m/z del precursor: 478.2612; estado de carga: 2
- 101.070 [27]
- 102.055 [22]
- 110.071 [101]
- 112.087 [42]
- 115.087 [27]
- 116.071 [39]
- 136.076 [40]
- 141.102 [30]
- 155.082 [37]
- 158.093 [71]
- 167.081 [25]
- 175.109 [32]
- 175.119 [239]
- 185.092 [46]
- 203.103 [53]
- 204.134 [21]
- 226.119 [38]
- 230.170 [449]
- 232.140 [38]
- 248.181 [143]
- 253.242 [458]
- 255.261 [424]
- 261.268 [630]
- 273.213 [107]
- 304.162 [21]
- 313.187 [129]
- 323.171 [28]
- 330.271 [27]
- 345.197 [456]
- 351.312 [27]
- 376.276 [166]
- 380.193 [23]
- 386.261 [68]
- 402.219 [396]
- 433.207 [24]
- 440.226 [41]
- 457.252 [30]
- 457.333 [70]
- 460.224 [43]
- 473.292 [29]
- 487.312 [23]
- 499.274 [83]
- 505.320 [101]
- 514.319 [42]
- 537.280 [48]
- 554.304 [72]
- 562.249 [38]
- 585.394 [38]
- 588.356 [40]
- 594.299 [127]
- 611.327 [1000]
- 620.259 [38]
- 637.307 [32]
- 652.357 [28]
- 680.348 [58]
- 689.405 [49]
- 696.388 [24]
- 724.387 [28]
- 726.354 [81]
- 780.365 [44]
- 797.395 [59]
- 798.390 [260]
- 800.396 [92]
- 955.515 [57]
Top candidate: [+229.1629]-N[+0.9840]GPPQGR 0.98
Calculated monoisotopic mass: 954.5086 Da
Intensity explained: 46%
Backbone bonds with an ion: 5 of 6
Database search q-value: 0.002
Source protein: Heterogeneous nuclear ribonucleoprotein G (MGAL_10B022968, A0A8B6DM48)
Protein positions: 508-514
Ion assignments:
y6+ 611.327
b1+ 345.197
intact tag 230.170
b2+ 402.219
y1+ 175.119
y6-NH3+ 594.299
b3+ 499.274
y5+ 554.304
y1-NH3+ 158.093
parent+ 955.515
y5-NH3+ 537.280
imm(R-NH3) 112.087
y4-NH3+ 440.226
y2+ 232.140
y4+ 457.252
internal PPQ 323.171
b5+ 724.387
imm(Q) 101.070
a5+ 696.388
internal GPPQ 380.193

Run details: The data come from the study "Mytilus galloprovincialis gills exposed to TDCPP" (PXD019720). The biological material was derived from Mytilus galloprovincialis. Sample conditions: run type: fraction series; material: gills; mixed conditions: control, solvent control (acetone) and TDCPP 10 µg/L at 7 and 28 days; extract: high pH reversed-phase peptide fraction; fraction: fraction 1. Proteins were proteolysed with trypsin. Measured on LTQ Orbitrap Elite.